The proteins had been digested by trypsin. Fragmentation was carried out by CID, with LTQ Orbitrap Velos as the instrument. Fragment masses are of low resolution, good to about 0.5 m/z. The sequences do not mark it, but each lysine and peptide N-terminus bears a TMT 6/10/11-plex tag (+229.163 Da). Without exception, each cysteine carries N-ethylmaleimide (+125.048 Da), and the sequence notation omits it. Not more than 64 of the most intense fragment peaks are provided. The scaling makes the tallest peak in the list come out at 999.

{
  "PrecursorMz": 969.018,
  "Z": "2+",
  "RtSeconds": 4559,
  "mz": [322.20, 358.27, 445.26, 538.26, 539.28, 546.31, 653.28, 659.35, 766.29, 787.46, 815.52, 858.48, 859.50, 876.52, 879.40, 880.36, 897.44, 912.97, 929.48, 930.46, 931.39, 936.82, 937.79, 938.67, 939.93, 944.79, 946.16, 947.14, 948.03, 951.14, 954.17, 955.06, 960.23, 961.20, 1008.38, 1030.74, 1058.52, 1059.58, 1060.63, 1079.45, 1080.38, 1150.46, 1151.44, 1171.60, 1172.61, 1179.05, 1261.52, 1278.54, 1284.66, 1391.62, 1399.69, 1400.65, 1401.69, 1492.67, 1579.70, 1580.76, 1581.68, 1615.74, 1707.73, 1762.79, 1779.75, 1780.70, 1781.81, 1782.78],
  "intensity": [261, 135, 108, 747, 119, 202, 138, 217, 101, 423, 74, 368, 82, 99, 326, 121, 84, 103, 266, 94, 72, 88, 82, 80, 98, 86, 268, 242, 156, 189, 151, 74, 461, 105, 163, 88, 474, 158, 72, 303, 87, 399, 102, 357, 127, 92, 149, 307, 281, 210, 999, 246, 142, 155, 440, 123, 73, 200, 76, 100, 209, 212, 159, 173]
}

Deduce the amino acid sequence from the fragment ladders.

In neutral form, the 2+ precursor at m/z 969.018 has a mass of 1936.021 Da.

y ions in order from the C-terminus, measured from water plus a proton (19.018):
y2 322.20: +303.18 = tentatively F + R, or M(+15.99) + R, order unknown
y4 538.26: +216.06 = tentatively D + T, or E + S, order unknown
y5 653.28: +115.02 = D
y6 766.29: +113.01 = L/I
y7 879.40: +113.11 = L/I
y8 1008.38: +128.98 = E
y9 1079.45: +71.07 = A
y10 1150.46: +71.01 = A
y11 1278.54: +128.08 = Q
y12 1391.62: +113.08 = L/I
y13 1492.67: +101.05 = T
y14 1579.70: +87.03 = S
Step from the last y ion to MH+: 357.33 = Q with the terminal +229.16

b series, read from the N-terminus, beginning at a proton (1.007):
b1 358.27: +357.26 = Q with the terminal +229.16
b2 445.26: +86.99 = S
b3 546.31: +101.05 = T
b4 659.35: +113.04 = L/I
b5 787.46: +128.11 = Q
b6 858.48: +71.02 = A
b7 929.48: +71.00 = A
b8 1058.52: +129.04 = E
b9 1171.60: +113.08 = L/I
b10 1284.66: +113.06 = L/I
b11 1399.69: +115.03 = D
b13 1615.74: +216.05 = tentatively D + T, or E + S, order unknown
b14 1762.79: +147.05 = F
Delta mass, final b ion to full peptide (MH+ minus water): 156.23 = R

What the steps support is QSTLQAAELLD[gap 216.05]FR; they leave the rest open. Any L could be I.

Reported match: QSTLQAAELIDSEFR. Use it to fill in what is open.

- SE: calculated 216.075, observed 216.05
The peptide's calculated mass is 1936.010 Da.

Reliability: 99%
Peak identities: y2 (322.20), y4 (538.26), y5 (653.28), y6 (766.29), y7 (879.40), y8 (1008.38), y9 (1079.45), y10 (1150.46), y11 (1278.54), y12 (1391.62), y13 (1492.67), y14 (1579.70), b1 (358.27), b2 (445.26), b3 (546.31), b4 (659.35), b5 (787.46), b6 (858.48), b7 (929.48), b8 (1058.52), b9 (1171.60), b10 (1284.66), b11 (1399.69), b13 (1615.74), b14 (1762.79), y11-NH3 (1261.52), p-H2O++ (960.23), y4 13C (539.28), b6 13C (859.50), y7 13C (880.36), b7 13C (930.46), b8 13C (1059.58), y9 13C (1080.38), y10 13C (1151.44), b9 13C (1172.61), b11 13C (1400.65), y14 13C (1580.76)